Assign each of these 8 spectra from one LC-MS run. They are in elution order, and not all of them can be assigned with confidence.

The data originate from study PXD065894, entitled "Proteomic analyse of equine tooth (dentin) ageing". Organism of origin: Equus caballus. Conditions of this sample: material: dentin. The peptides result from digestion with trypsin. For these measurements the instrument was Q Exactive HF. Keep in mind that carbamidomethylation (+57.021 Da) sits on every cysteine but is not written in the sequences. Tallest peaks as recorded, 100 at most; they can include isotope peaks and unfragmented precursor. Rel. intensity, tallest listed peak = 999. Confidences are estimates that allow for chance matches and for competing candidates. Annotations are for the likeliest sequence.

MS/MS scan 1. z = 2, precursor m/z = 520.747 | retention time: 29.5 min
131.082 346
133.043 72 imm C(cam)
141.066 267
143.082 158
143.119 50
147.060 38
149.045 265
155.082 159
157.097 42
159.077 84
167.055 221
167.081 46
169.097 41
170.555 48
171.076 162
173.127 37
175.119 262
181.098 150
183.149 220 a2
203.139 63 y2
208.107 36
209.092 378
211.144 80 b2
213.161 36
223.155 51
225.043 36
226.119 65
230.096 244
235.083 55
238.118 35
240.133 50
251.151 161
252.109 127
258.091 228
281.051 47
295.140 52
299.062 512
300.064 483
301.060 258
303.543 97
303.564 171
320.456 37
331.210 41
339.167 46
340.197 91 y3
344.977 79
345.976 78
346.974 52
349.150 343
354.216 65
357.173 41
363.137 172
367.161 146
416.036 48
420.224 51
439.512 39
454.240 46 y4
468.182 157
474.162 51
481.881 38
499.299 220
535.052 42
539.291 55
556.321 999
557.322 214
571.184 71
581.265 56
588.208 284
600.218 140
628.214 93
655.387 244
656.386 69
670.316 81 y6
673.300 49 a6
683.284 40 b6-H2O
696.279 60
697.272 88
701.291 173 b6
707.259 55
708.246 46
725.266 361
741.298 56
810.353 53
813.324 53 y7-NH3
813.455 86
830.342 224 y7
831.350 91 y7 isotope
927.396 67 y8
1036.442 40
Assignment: LPCSENHLA (confidence 85%)

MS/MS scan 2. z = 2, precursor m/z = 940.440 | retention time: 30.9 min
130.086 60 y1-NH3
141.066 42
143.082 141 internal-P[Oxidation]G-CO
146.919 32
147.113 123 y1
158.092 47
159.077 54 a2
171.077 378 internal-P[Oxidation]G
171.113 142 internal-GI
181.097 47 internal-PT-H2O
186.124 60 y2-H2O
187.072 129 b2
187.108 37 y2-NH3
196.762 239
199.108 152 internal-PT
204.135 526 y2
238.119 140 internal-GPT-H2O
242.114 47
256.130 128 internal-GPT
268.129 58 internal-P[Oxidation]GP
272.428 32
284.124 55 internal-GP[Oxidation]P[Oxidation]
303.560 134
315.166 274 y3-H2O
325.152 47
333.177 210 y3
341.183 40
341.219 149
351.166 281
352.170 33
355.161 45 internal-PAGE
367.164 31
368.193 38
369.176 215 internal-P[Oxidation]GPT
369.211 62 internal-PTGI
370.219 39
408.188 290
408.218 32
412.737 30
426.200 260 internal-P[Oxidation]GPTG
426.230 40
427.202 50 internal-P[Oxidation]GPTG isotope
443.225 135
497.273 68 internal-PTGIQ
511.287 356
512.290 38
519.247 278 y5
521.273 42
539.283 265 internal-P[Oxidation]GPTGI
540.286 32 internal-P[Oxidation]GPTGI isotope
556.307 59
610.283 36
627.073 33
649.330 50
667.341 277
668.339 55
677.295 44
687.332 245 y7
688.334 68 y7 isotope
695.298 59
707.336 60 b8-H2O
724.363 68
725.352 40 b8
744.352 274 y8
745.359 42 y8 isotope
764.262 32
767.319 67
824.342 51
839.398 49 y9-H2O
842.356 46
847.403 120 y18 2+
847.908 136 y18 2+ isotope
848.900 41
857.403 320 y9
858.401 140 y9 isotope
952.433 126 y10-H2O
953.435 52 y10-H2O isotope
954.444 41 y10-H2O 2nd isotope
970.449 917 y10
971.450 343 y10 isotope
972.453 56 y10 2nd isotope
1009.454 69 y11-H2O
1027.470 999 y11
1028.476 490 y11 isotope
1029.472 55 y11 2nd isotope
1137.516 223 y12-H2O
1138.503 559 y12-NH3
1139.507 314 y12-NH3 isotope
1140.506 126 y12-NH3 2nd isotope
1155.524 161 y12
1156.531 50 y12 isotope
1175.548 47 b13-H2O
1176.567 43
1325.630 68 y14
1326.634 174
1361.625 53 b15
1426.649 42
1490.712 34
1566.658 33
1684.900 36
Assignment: GEP[Oxidation]GPTGIQGP[Oxidation]P[Oxidation]GPAGEEGK (confidence 40%); else GEPGP[Oxidation]TGIQGP[Oxidation]P[Oxidation]GPAGEEGK (confidence 35%)
Positional isomers that this scan does not fully resolve.

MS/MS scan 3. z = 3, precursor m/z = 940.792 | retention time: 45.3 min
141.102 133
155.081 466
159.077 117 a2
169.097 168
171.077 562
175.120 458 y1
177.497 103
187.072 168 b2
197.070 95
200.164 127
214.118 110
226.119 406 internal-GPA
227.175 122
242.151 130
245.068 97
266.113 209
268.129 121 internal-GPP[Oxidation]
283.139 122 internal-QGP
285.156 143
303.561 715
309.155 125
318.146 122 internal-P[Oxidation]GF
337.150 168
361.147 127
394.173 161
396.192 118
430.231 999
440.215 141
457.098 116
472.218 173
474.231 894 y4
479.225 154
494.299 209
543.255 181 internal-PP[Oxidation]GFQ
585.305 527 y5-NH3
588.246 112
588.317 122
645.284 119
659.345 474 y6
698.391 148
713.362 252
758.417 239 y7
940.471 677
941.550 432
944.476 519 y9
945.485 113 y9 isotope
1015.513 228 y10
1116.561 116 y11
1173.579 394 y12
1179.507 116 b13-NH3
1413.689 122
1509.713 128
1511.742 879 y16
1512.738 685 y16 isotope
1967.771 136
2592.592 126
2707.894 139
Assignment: GEQGPAGPP[Oxidation]GFQGLP[Oxidation]GPAGTAGEVGKP[Oxidation]GER (confidence 35%)

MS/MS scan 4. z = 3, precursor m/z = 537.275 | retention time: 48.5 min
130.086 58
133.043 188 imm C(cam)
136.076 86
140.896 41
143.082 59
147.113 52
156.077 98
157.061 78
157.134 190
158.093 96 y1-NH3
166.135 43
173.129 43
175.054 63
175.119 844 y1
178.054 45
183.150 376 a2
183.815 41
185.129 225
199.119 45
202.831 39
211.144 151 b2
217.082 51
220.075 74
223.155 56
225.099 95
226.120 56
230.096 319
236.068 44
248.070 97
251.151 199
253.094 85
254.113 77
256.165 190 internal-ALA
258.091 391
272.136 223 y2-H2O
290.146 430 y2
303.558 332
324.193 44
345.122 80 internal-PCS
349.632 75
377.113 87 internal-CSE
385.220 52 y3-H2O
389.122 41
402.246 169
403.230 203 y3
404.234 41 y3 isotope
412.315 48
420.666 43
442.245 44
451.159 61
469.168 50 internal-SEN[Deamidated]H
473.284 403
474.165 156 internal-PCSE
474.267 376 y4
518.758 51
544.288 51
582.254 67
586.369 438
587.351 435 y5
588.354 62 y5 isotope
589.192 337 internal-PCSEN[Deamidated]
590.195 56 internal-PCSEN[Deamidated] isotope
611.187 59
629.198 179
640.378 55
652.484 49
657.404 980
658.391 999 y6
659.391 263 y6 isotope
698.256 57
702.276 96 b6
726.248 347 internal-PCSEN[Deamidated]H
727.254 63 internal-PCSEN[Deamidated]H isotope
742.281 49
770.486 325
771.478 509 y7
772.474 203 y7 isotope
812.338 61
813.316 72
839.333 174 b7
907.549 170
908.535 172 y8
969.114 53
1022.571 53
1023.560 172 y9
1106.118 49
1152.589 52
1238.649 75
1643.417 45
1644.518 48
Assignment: LPCSEN[Deamidated]HLALALN[Deamidated]R (confidence 70%); else LPCSEN[Deamidated]HLALALNR via the M+1 peak (confidence 25%)
The extra dalton could be deamidation or an isotope peak.

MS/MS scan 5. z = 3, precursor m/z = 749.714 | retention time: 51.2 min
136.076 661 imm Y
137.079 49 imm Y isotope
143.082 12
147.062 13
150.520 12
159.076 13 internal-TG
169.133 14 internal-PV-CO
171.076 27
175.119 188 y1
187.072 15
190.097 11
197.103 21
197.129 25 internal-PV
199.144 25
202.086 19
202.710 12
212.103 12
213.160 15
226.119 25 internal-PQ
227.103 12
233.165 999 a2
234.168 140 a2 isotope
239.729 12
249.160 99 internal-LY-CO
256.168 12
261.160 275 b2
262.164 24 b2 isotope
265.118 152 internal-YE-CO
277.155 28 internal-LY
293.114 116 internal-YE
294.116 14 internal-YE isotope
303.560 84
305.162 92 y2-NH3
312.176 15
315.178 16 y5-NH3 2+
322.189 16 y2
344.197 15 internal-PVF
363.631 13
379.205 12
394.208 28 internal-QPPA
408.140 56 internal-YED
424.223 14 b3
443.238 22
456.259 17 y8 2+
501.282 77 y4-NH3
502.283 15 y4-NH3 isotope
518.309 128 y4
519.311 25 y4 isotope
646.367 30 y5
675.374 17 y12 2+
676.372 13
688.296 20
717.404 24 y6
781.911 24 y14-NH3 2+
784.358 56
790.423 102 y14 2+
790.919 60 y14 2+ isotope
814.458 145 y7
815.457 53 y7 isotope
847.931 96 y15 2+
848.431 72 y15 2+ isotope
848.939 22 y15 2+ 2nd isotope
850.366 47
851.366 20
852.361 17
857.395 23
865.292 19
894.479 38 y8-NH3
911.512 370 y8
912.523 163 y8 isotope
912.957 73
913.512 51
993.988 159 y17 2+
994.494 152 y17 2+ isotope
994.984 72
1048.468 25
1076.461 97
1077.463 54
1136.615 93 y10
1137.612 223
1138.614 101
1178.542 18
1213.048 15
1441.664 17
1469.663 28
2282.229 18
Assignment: FLYEDQ[Deamidated]TGRPQPPAQPVFR (confidence 90%); else FLYEDQTGRPQ[Deamidated]PPAQPVFR (confidence 5%)
Positional isomers that this scan does not fully resolve.

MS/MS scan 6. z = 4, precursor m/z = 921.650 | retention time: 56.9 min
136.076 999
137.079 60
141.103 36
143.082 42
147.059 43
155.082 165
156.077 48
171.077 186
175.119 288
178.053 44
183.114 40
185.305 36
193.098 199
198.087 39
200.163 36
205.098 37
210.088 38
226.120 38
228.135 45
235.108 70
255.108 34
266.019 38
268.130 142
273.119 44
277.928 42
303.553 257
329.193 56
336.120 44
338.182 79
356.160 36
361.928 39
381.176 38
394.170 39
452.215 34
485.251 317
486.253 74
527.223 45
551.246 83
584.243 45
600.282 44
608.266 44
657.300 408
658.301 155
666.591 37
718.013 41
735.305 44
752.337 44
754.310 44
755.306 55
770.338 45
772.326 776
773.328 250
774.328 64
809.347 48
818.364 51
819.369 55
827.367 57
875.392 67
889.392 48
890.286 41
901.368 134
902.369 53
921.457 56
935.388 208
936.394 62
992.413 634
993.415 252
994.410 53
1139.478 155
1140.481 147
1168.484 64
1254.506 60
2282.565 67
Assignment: unknown

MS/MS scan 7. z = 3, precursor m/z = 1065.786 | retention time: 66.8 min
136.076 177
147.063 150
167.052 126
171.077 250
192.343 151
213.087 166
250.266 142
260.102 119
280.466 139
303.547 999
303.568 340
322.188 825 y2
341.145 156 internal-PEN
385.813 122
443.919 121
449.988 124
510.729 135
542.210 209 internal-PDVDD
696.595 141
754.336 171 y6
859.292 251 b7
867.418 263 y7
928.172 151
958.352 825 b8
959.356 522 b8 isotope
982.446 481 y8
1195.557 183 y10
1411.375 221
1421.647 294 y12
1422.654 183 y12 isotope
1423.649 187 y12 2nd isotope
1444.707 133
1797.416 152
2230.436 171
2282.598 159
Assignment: DDFDHDNVPDVDDICPENVDISETDFR via the M+2 peak (confidence 90%)

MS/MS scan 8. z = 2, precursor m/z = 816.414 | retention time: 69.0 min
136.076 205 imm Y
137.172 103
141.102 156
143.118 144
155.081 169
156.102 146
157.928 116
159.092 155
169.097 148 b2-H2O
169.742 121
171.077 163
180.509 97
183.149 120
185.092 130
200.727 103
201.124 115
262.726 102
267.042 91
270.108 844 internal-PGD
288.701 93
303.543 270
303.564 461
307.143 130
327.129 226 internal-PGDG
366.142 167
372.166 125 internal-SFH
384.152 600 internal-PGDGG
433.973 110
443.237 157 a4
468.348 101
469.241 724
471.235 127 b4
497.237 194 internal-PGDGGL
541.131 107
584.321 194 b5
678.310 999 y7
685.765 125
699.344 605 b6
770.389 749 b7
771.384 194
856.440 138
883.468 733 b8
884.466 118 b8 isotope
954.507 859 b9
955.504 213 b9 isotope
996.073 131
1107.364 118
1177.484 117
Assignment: VSFHLDALAPGDGGLY (confidence 90%)